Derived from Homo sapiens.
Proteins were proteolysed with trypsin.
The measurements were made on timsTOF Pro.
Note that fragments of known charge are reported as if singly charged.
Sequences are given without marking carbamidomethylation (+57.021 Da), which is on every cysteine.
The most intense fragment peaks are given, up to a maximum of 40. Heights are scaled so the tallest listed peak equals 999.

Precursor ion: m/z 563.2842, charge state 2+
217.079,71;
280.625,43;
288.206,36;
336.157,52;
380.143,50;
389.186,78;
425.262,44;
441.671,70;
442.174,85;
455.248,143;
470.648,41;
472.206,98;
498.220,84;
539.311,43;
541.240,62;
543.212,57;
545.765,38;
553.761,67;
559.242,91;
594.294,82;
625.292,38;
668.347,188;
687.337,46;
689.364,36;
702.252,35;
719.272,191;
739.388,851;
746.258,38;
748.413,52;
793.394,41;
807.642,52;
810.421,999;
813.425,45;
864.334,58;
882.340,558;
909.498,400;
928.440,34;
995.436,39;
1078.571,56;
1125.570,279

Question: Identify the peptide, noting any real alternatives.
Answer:
- SEVAAENHLR | firm

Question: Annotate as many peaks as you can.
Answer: 217.08 -> b2 | 288.21 -> y2 | 425.26 -> y3 | 455.25 -> y8^2+ | 539.31 -> y4 | 668.35 -> y5 | 739.39 -> y6 | 793.39 -> y7-NH3 | 810.42 -> y7 | 909.50 -> y8 | 1125.57 -> parent

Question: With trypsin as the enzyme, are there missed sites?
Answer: No missed cleavages.